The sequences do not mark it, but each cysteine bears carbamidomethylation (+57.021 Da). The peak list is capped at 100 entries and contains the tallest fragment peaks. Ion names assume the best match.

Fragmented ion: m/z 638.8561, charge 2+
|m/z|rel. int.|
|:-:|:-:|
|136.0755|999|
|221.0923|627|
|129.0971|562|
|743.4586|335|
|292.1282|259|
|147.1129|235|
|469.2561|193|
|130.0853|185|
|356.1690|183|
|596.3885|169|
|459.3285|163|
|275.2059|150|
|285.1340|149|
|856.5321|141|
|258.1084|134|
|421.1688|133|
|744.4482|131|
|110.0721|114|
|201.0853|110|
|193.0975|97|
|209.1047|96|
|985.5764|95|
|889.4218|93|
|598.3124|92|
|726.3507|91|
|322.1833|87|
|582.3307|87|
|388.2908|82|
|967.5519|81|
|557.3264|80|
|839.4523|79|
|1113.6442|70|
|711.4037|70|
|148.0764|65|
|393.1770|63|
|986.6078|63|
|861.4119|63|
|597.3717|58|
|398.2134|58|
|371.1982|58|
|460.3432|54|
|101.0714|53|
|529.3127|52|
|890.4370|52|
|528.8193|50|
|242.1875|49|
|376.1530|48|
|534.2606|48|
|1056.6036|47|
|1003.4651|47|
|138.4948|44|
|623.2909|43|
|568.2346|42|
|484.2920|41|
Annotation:
- y1+ +K, 147.1129
- y2+ +K, 275.2059
- y3+ +L, 388.2908
- y4+ +A, 459.3285
- y5+ +H, 596.3885
- y6+ +F, 743.4586
- y7+ +I, 856.5321
- y8+ +E, 985.5764
- y9+ +A, 1056.6036
- y9++, 528.8193
- y10+ +G, 1113.6442
- y10++, 557.3264
- b2+ +YG, 221.0923
- b3+ +A, 292.1282
- b4+ +E, 421.1688
- b5+ +I, 534.2606
- b8+ +FHA, 889.4218
- y1-NH3+, 130.0853
- y8-H2O++, 484.2920
- a2+, 193.0975
- a4+, 393.1770
- internal AE, 201.0853
- internal HA, 209.1047
- internal LK, 242.1875
- internal GAE, 258.1084
- internal FH, 285.1340
- internal FHA, 356.1690
- internal IFHA, 469.2561
- imm H, 110.0721
- imm Y, 136.0755
Call: YGAEIFHALKK (99%)
Chemical formula: C61H93N15O15
Monoisotopic mass: 1275.6976 Da
Precursor error: +0.1 ppm
Bonds covered: 10 of 10
Organism: Streptococcus pneumoniae
Observed mass: 1275.698 Da
Residues whose order the peaks leave open: none

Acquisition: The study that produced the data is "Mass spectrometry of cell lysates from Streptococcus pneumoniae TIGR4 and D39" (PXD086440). Species listed for the study: Streptococcus pneumoniae TIGR4 and Streptococcus pneumoniae D39. Sample details: strain: TIGR4; genotype: wild type; material: cell lysate; extract: size-exclusion fractions 4-5, >10 kDa, SDS-PAGE band. Enzyme: trypsin. Analysis was carried out on Q Exactive HF.